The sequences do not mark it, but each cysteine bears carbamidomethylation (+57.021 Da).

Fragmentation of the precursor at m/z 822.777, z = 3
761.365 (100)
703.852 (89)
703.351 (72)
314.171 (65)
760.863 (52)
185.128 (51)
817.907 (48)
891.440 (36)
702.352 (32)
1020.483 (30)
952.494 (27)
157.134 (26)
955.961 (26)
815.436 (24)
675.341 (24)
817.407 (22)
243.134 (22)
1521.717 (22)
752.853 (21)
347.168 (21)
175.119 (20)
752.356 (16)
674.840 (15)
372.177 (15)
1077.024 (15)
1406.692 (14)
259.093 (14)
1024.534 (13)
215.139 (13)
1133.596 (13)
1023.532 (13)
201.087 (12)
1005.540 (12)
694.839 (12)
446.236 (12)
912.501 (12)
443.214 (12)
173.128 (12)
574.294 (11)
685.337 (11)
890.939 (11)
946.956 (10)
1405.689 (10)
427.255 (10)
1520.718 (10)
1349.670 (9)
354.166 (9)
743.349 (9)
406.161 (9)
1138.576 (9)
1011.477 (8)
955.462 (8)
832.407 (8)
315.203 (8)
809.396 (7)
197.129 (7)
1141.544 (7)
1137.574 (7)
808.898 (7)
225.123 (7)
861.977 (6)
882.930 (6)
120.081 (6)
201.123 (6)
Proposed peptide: TVAGGAWTYNTTSAVTVK(+56.03)SAIRR
Reliability: long shot
Close rivals: none
Fragment matches: 173.128 = a2 | 175.119 = y1 | 201.123 = b2 | 861.977 = y15^2+ | 912.501 = y16^2+ | 1005.540 = y17^2+ | 1133.596 = y21^2+

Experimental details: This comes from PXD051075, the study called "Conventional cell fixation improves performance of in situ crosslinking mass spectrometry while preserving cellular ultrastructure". The study's record names Escherichia coli and Homo sapiens. The sample: strain: A549; material: cells; treatment: 4% formaldehyde fixation; dose: 1 mM labeling reagent; time: 30 min labeling; medium: Ham's F-12K with 10% FBS. Proteolytic enzyme: trypsin. Instrument: Orbitrap Eclipse, HCD.